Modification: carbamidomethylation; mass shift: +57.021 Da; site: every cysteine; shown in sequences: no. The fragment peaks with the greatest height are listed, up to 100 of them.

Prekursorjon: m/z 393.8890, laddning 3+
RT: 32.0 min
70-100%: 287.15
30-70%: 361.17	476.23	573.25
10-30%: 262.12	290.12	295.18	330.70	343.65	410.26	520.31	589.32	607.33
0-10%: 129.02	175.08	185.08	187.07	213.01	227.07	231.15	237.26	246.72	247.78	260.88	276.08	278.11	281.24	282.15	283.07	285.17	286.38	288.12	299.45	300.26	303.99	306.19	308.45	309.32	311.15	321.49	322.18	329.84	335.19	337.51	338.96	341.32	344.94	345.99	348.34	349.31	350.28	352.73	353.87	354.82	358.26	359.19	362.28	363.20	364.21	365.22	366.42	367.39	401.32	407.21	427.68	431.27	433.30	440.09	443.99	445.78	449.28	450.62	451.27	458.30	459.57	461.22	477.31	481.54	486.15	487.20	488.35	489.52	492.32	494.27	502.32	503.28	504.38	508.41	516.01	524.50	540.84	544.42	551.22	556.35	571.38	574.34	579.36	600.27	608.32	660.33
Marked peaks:
y(1) +R 175.08
y(2) +S 262.12
y(3) +V 361.17
y(4) +D 476.23
y(5) +P 573.25
y(5)++ 287.15
y(6) +S 660.33
y(6)++ 330.70
b(3) +K[Formyl]HL 407.21
b(4) +L 520.31
b(5) +S 607.33
b(7)++ +PD 410.26
b(4)-H2O 502.32
b(5)-H2O 589.32
b(5)-H2O++ 295.18
b(6)-H2O++ 343.65
y(3) isotope 362.28
y(4) isotope 477.31
b(4)-H2O isotope 503.28
y(5) isotope 574.34
b(5) isotope 608.32
Rank 1: K[Formyl]HLLSPDVSR - 0.50; or [Formyl]-KHLLSPDVSR - 0.35
Precursor neutral mass: 1178.645 Da

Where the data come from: The study's record names Mus musculus and Rattus norvegicus. Conditions of this sample: material: brain membrane fraction; treatment: affinity purification with anti-CAC1E; method: Orbitrap Elite, CID top10. The digest was prepared with trypsin. The method of fragmentation was CID. MS2 resolution: low (0.5 m/z tolerance).